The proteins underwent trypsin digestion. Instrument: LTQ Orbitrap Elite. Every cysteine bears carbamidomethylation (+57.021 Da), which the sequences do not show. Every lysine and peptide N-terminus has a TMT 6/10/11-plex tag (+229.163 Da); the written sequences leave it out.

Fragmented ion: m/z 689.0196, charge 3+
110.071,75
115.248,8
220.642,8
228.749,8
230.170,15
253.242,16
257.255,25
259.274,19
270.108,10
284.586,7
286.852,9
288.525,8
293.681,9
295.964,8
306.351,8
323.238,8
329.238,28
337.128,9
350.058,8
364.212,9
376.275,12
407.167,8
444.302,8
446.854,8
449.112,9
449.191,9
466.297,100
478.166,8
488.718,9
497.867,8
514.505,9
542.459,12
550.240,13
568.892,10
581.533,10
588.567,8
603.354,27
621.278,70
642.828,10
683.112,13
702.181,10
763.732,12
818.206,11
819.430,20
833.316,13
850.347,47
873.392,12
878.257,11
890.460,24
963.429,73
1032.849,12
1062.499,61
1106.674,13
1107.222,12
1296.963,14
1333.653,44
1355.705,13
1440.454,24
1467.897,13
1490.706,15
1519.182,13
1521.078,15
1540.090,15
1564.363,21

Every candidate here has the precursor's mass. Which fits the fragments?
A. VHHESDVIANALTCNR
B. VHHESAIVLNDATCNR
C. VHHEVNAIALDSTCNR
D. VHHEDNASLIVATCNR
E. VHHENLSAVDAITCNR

The answer is B, VHHESAIVLNDATCNR. b and y ions with a match: 7 for A, 12 for B, 6 for C, 7 for D and 6 for E.

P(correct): 0.99
Ions assigned: 466.297: b2, 110.071: Imm-H, 963.429: y8, 621.278: y5, 1062.499: y9, 850.347: y7, 1333.653: y12, 329.238: b1, 603.354: b3, 890.460: b6, 819.430: b5, 230.170: intact tag, 833.316: y7-NH3, 550.240: y4, 449.191: y3